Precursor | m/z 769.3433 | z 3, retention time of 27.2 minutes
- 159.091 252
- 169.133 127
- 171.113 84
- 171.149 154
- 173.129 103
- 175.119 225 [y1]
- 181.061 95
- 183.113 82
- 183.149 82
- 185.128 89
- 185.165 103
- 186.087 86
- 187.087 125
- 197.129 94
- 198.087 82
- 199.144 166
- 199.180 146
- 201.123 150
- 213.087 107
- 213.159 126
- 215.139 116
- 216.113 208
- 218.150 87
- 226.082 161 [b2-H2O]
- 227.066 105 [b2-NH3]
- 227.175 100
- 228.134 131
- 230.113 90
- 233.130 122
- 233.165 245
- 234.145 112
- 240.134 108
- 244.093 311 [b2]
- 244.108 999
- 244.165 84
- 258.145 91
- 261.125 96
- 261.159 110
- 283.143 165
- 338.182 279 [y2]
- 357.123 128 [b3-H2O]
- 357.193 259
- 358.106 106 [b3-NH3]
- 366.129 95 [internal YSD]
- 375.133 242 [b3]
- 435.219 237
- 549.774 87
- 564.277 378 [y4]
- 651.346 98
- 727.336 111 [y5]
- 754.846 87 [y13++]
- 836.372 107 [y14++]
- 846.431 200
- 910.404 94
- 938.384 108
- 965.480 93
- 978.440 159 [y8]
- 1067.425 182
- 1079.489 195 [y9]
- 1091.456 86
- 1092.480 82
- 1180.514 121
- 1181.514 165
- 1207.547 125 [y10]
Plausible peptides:
  QDMLFYSDVQTGGHYPEYR (very strong, 99%)
Molecular formula: C103H144N26O33S; Precursor error: -1.3 ppm; Bonds covered: 11 of 18; Order not shown by the fragments: Q1-D2, L4-F5, S7-V9, G12-H14, P16-E17

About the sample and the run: The enzyme used for digestion was trypsin. Peptides were fragmented with HCD and the spectra were recorded on Q Exactive.